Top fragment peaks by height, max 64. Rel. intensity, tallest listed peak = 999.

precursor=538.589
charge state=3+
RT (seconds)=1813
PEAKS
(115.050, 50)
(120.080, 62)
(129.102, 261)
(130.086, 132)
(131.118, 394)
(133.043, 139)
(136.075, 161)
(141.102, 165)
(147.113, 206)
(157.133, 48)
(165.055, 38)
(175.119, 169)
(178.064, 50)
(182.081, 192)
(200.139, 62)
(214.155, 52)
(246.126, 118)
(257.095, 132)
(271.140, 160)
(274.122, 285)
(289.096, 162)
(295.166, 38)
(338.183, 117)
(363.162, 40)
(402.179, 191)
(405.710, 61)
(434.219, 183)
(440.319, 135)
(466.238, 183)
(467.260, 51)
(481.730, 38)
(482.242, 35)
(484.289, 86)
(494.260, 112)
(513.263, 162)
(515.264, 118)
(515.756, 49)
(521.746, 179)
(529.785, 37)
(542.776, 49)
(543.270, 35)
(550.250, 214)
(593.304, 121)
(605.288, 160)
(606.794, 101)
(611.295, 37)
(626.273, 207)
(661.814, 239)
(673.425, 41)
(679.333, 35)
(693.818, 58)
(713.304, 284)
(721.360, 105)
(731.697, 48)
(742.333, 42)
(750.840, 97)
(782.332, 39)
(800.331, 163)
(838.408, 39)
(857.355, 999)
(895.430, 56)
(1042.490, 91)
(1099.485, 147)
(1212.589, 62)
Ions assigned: 175.119 y1; 338.183 y2; 466.238 y3; 626.273 y4; 713.304 y5; 800.331 y6; 857.355 y7; 1099.485 y8; 550.250 y8(2+); 1212.589 y9; 606.794 y9(2+); 750.840 y11(2+); 274.122 b2; 402.179 b3; 515.264 b4; 782.332 y6-H2O; 661.814 y10-H2O(2+); 742.333 y11-NH3(2+); 246.126 a2; 289.096 internal C[+57.0215]Q; 484.289 internal QLK[+114.0429]; 133.043 imm C(cam); 136.075 imm Y
Rank 1: LC[+57.0215]QLK[+114.0429]GSSC[+57.0215]QYR (99%)
PTMs: carbamidomethylation on C2, a diglycine remnant of ubiquitin on K5 and carbamidomethylation on C9
Share of listed intensity explained: 52%
Bond coverage: 11 of 11
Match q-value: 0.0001

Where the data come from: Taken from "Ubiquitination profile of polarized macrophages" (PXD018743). Species: Mus musculus. The study profiles protein ubiquitination in mouse macrophages polarized by different stimuli. Macrophages treated with PBS (control), LPS (pro-inflammatory) or IL-4 (alternative stimulation) were subjected to ubiquitin-remnant (K-ε-GG) peptide enrichment and label-free LC-MS/MS, one run per condition. The sample: material: macrophages; treatment: interleukin-4; extract: K-ε-GG ubiquitin remnant peptide enrichment. Proteolytic enzyme: trypsin. Note that the data were acquired on Q Exactive with HCD fragmentation.